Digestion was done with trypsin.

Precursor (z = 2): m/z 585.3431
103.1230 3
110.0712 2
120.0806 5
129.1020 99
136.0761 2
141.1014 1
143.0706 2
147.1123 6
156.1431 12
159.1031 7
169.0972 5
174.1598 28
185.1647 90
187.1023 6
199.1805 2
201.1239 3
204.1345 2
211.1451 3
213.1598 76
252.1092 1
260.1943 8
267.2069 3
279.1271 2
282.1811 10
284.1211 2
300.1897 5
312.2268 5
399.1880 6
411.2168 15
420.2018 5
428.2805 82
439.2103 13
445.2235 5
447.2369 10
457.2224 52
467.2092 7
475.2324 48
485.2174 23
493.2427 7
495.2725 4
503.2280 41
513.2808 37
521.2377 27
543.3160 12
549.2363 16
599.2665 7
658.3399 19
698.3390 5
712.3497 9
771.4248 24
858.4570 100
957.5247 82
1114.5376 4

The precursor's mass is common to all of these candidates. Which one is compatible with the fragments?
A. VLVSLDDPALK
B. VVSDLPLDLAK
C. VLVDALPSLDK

VLVSLDDPALK (A). In terms of matched b and y ions, the counts are 10 for A, 1 for B and 5 for C.

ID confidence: 0.99
Fragment matches:
129.1020 y1-H2O+
141.1014 internal-PA-CO
147.1123 y1+
169.0972 internal-PA
185.1647 a2+
201.1239 internal-SL
213.1598 b2+
260.1943 y2+
282.1811 internal-PAL
300.1897 internal-LVS
312.2268 b3+
428.2805 y4+
543.3160 y5+
658.3399 y6+
771.4248 y7+
858.4570 y8+
957.5247 y9+